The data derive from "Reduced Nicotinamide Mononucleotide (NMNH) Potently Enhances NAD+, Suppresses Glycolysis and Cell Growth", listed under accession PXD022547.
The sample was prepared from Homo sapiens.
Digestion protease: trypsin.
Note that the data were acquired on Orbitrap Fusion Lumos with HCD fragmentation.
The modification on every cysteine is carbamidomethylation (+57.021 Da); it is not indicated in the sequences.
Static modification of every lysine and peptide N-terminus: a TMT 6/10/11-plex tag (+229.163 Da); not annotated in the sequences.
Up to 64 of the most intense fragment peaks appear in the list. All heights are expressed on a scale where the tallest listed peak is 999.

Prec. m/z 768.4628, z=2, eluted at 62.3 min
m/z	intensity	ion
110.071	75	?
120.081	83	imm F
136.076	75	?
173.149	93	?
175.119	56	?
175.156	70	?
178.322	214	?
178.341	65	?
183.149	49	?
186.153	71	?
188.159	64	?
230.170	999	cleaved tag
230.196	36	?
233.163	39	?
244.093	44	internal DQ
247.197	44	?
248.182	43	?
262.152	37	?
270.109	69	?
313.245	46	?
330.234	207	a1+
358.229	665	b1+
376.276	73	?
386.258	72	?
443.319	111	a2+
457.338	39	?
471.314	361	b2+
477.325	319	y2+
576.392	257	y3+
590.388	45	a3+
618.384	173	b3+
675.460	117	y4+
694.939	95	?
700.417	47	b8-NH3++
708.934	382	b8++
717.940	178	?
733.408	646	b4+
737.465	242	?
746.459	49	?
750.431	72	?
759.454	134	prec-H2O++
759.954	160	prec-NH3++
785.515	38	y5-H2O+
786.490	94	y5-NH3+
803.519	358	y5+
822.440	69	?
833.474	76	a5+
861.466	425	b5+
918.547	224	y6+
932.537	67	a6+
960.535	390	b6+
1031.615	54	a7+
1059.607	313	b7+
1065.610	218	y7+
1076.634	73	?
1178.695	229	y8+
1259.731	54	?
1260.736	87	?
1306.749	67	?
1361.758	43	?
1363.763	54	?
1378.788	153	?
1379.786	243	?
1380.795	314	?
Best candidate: QLFDQVVKT
Conf.: confident, 99%
Runners-up: none in contention
Molecular formula: C65[13C]8H120N14[15N]2O19 | Monoisotopic mass: 1534.9125 Da | Mass error: -0.9 ppm | Backbone bonds with an ion: 8 of 8 | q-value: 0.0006 | Neutral mass: 1534.911 Da | Peptide ends: one end was not made by the enzyme